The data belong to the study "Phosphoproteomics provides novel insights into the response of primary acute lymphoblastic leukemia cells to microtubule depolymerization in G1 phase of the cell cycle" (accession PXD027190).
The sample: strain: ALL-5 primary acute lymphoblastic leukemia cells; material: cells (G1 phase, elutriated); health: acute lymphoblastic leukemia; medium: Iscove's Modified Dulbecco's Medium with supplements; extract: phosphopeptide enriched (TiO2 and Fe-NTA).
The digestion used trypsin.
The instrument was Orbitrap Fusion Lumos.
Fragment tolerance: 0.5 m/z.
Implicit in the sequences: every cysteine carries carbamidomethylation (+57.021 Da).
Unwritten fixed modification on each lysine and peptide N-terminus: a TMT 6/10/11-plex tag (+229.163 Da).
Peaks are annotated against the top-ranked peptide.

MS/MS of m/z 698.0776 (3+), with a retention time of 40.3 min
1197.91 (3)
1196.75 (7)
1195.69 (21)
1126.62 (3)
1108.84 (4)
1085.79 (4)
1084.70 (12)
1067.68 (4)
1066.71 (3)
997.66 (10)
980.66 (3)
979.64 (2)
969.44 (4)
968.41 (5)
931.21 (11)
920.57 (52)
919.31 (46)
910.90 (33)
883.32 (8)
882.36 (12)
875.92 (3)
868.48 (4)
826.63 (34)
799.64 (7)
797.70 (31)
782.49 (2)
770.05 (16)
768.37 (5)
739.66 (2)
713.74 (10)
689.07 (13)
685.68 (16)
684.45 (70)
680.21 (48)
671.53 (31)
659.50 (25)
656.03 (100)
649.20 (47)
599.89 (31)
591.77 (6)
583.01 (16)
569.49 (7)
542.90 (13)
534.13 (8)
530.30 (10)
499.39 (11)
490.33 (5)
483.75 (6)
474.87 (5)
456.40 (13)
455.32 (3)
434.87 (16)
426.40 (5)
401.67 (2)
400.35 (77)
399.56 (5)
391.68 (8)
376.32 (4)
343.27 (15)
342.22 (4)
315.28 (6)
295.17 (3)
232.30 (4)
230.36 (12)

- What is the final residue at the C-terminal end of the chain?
  Residue: arginine (R).

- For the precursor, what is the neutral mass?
  Subtract 1.00728 from the m/z and multiply the result by 3: 2091.211 Da.

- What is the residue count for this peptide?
  A total of 14 residues.

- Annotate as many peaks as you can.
  232.30 = y_2 +GR, 799.64 = y_5 +PIK, 591.77 = y_8 2+ +SES(+79.97), 343.27 = b_1 +I, 456.40 = b_2 +I, 569.49 = b_3 +L, 684.45 = b_4 +D, 797.70 = b_5 +L, 997.66 = b_7 +IS, 1126.62 = b_8 +E, 931.21 = b_12 2+, 782.49 = y_5-NH3, 868.48 = y_6-H3PO4, 434.87 = y_6-H3PO4 2+, 1084.70 = y_8-H3PO4, 542.90 = y_8-H3PO4 2+, 583.01 = y_8-H2O 2+, 656.03 = y_10-H3PO4 2+, 713.74 = y_11-H3PO4 2+, 770.05 = y_12-H3PO4 2+, 826.63 = y_13-H3PO4 2+, 979.64 = b_7-H2O, 490.33 = b_7-H2O 2+, 1195.69 = b_9-H3PO4, 882.36 = b_12-H3PO4 2+, 315.28 = a_1, 400.35 = y_5 2+ or y_9-H3PO4 3+, 499.39 = b_7 2+ or y_7-H3PO4 2+, 910.90 = b_13-H3PO4 2+ or b_6, 1085.79 = y_8-H3PO4 isotope, 1196.75 = b_9-H3PO4 isotope

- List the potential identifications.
  #1 IILDLISES(+79.97)PIKGR, probability 99%

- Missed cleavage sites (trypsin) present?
  1, namely after K12.

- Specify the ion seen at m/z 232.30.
  Identity of m/z 232.30: y_2 - the last 2 residues (GR), charge 1+.

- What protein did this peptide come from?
  Heterogeneous nuclear ribonucleoprotein K (HNRNPK, P61978), residues 208 to 221.

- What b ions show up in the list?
  b1, b2, b3, b4, b5, b7, b8 and b12.